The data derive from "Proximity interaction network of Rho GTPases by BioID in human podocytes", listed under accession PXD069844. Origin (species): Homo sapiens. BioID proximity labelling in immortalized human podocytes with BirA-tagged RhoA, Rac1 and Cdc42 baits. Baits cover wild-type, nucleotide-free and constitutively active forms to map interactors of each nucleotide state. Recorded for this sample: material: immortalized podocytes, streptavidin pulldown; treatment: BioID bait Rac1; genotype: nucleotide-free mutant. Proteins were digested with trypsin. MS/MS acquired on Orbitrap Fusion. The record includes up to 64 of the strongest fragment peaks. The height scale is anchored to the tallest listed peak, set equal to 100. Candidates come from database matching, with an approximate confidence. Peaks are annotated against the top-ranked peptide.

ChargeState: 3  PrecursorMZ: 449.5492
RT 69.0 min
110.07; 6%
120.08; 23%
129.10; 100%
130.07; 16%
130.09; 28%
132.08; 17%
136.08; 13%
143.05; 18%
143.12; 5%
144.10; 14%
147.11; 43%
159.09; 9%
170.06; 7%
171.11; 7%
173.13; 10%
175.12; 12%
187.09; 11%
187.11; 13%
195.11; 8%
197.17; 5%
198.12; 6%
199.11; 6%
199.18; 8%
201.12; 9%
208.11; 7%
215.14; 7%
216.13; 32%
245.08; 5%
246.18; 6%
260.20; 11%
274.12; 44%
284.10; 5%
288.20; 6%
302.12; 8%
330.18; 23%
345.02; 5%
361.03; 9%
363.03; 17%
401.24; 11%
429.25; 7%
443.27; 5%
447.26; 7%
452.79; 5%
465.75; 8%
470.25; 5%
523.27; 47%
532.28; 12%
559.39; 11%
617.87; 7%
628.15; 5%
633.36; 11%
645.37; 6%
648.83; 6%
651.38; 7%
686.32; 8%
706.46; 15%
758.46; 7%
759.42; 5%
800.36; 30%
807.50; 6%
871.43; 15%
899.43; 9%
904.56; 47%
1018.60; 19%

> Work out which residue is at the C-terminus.
Lysine, K.

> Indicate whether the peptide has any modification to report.
Negative.

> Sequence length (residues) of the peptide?
The peptide is 11 residues long.

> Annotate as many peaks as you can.
129.10: y1-H2O, 523.27: y9++, 274.12: a2, 147.11: y1, 130.09: y1-NH3, 532.28: y5, 401.24: y7++, 159.09: immonium W, 302.12: b2, 465.75: y8++, 246.18: y2, 284.10: b2-H2O

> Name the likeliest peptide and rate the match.
DWDEIRGDNVK
Posterior probability: 0.99

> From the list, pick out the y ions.
y1, y2, y5, y7, y8 and y9.

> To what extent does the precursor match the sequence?
The calculated value is m/z 449.5494, and the resulting error is -0.4 ppm.

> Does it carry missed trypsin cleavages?
It contains 1, located after R6.